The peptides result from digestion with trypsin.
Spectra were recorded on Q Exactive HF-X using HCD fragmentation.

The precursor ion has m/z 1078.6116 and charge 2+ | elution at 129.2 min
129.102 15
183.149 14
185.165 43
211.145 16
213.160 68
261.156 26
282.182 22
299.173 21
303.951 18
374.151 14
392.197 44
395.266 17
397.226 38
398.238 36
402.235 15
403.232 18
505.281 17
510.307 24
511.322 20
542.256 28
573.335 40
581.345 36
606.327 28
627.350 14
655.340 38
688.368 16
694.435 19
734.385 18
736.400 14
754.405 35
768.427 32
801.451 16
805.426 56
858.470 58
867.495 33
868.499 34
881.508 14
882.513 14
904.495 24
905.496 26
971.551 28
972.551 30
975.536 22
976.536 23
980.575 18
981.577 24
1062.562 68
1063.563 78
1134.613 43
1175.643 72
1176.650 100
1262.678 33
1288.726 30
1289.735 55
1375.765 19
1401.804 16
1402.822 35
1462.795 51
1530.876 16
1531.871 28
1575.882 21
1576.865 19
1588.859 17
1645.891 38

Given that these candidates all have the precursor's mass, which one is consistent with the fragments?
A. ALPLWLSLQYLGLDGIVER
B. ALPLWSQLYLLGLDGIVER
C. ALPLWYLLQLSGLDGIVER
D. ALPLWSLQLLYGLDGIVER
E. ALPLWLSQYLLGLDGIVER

A.

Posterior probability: 0.99
Ions assigned:
ion	m/z
b3	282.182
b4	395.266
internal-PLW	397.226
y3	403.232
internal-LPLW	510.307
y5	573.335
b5	581.345
y6	688.368
b6	694.435
y7	801.451
y8	858.470
y9	971.551
y9 isotope	972.551
y10	1134.613
y11	1262.678
y12	1375.765
y13	1462.795
y14	1575.882
Probably co-isolated: LVIGGAGGELIISAVAQTIMNK [z=2] - b2 213.160, y2 261.156, y3 392.197, y4 505.281, b6 511.322, y5 606.327, y6 734.385, y7 805.426, b10 867.495, y8 904.495, y9 975.536, b11 980.575, y10 1062.562, y11 1175.643, y12 1288.726